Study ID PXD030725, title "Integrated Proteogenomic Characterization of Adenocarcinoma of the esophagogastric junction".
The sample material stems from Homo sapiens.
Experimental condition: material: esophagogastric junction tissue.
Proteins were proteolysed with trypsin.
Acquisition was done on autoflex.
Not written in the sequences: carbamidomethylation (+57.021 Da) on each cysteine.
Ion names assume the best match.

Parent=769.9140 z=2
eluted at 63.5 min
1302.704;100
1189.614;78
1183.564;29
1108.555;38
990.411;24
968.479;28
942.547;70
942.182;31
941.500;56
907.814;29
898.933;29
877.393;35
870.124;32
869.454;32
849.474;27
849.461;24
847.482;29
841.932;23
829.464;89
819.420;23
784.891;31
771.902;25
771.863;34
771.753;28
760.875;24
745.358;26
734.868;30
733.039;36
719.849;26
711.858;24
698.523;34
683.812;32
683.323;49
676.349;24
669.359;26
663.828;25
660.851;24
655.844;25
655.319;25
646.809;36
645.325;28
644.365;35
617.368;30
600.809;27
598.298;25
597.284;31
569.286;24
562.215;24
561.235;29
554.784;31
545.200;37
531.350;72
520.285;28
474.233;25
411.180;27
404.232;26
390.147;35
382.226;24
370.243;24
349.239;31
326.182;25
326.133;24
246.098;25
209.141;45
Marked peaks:
a2	209.141
a5	569.286
b5	597.284
y8	829.464
y9	942.547
y11	1189.614
y12	1302.704
Best candidate: HVLSCLGGGLALWR 90%
Mods: only the fixed ones
Elemental formula: C69H111N21O17S
Intensity explained: 20%
Bond coverage: 4 of 13
Source protein: Interferon regulatory factor 3 (IRF3, Q14653)
Protein positions: 263-276
Observed mass: 1537.813 Da